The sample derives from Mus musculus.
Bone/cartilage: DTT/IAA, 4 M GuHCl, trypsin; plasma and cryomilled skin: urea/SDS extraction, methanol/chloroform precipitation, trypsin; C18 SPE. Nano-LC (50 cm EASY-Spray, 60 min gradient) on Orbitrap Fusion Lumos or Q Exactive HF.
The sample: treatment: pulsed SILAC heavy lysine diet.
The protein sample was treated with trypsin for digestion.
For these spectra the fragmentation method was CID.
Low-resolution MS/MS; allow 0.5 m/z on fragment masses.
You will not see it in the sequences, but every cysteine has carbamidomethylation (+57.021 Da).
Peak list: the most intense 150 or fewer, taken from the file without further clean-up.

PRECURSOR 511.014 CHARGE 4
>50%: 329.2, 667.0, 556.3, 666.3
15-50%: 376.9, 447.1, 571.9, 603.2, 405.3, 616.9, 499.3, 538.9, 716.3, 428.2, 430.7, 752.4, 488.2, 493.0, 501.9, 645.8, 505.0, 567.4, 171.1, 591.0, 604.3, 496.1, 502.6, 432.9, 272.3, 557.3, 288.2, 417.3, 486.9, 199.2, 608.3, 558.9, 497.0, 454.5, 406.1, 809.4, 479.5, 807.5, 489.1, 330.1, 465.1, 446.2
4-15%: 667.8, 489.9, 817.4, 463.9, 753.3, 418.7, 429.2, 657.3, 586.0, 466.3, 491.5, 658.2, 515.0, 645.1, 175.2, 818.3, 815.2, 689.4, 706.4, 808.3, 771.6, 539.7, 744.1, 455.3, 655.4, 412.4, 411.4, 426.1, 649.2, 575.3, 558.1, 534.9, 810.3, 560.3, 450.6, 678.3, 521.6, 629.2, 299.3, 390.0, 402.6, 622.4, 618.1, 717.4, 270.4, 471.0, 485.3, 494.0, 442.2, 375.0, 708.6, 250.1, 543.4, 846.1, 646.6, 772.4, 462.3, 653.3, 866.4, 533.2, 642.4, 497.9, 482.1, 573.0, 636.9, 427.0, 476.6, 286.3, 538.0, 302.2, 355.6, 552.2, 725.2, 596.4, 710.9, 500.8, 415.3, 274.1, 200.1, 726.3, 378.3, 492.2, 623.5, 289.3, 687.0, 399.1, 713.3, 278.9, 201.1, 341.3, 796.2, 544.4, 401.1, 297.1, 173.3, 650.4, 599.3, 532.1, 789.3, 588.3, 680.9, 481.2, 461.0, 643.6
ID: no confident match